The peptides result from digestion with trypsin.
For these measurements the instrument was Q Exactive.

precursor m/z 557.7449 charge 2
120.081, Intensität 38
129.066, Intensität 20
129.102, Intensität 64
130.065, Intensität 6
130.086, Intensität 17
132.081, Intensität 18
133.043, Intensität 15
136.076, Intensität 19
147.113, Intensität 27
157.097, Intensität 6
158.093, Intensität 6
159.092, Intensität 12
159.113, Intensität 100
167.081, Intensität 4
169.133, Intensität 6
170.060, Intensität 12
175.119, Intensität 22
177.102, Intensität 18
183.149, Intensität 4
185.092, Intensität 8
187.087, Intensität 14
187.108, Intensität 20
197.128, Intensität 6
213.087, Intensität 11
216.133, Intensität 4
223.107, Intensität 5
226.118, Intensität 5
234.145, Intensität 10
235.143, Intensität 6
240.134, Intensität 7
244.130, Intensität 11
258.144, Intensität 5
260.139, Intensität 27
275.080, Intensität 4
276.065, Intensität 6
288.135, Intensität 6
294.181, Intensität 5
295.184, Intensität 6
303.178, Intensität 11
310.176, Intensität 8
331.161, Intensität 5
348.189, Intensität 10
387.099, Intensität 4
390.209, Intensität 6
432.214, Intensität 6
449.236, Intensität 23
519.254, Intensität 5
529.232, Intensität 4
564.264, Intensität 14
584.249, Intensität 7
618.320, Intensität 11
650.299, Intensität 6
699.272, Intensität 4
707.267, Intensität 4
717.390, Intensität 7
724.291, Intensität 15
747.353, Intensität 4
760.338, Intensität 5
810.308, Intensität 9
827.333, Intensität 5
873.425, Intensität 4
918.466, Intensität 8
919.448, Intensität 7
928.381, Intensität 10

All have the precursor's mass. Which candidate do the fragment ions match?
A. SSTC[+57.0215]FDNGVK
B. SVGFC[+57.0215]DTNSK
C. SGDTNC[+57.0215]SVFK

B, SVGFC[+57.0215]DTNSK. Matched fragment ions of the b and y series: 1 for A, 9 for B and 2 for C.

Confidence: 99%
Fragment matches: 120.081 F immonium; 129.102 y1-H2O; 130.086 y1-NH3; 133.043 C(cam) immonium; 147.113 y1; 157.097 int. VG; 159.113 a2; 187.108 b2; 216.133 a3; 226.118 b3-H2O; 234.145 y2; 244.130 b3; 276.065 int. C[+57.0215]D; 331.161 y3-NH3; 348.189 y3; 432.214 y4-NH3; 449.236 y4; 564.264 y5; 707.267 y6-NH3; 724.291 y6; 928.381 y8